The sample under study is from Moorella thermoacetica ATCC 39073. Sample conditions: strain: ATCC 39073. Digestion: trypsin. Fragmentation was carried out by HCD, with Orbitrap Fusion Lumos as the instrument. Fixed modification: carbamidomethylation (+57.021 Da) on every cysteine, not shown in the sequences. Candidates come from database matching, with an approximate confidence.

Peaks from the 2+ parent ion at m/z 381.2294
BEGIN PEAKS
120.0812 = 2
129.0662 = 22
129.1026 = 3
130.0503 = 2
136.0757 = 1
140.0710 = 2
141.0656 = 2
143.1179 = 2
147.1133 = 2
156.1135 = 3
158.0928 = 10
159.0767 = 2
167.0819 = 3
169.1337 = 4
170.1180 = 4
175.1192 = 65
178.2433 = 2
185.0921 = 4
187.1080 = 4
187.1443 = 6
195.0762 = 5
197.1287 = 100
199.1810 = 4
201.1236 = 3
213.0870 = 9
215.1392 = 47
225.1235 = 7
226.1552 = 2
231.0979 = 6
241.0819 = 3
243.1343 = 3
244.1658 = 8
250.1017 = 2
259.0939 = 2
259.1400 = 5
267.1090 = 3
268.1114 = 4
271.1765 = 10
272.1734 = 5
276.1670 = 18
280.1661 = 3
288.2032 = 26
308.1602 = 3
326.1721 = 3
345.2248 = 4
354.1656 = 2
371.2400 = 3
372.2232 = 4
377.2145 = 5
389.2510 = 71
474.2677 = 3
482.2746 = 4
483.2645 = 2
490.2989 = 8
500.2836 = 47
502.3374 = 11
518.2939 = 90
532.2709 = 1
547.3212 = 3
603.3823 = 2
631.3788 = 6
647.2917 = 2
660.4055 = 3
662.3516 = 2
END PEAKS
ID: TGLITTR
Match probability: 0.99
Alternative assignments: nothing close
Elemental formula: C32H60N10O11
Monoisotopic mass: 760.4443 Da
Precursor error: -0.1 ppm
Bonds covered: 6 of 6
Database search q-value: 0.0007
Neutral mass: 760.444 Da
Interpreted peaks:
BEGIN PEAKS
120.0812 = 2 [n/a]
129.0662 = 22 [n/a]
129.1026 = 3 [n/a]
130.0503 = 2 [n/a]
136.0757 = 1 [n/a]
140.0710 = 2 [n/a]
141.0656 = 2 [b2-H2O]
143.1179 = 2 [n/a]
147.1133 = 2 [n/a]
156.1135 = 3 [n/a]
158.0928 = 10 [y1-NH3]
159.0767 = 2 [b2]
167.0819 = 3 [n/a]
169.1337 = 4 [n/a]
170.1180 = 4 [n/a]
175.1192 = 65 [y1]
178.2433 = 2 [n/a]
185.0921 = 4 [n/a]
187.1080 = 4 [n/a]
187.1443 = 6 [n/a]
195.0762 = 5 [n/a]
197.1287 = 100 [n/a]
199.1810 = 4 [n/a]
201.1236 = 3 [n/a]
213.0870 = 9 [n/a]
215.1392 = 47 [n/a]
225.1235 = 7 [n/a]
226.1552 = 2 [n/a]
231.0979 = 6 [n/a]
241.0819 = 3 [n/a]
243.1343 = 3 [n/a]
244.1658 = 8 [a3]
250.1017 = 2 [n/a]
259.0939 = 2 [n/a]
259.1400 = 5 [y2-NH3]
267.1090 = 3 [n/a]
268.1114 = 4 [n/a]
271.1765 = 10 [n/a]
272.1734 = 5 [n/a]
276.1670 = 18 [y2]
280.1661 = 3 [n/a]
288.2032 = 26 [n/a]
308.1602 = 3 [n/a]
326.1721 = 3 [n/a]
345.2248 = 4 [n/a]
354.1656 = 2 [n/a]
371.2400 = 3 [n/a]
372.2232 = 4 [precursor-H2O++]
377.2145 = 5 [y3]
389.2510 = 71 [n/a]
474.2677 = 3 [n/a]
482.2746 = 4 [n/a]
483.2645 = 2 [n/a]
490.2989 = 8 [y4]
500.2836 = 47 [n/a]
502.3374 = 11 [n/a]
518.2939 = 90 [n/a]
532.2709 = 1 [n/a]
547.3212 = 3 [n/a]
603.3823 = 2 [y5]
631.3788 = 6 [n/a]
647.2917 = 2 [n/a]
660.4055 = 3 [y6]
662.3516 = 2 [n/a]
END PEAKS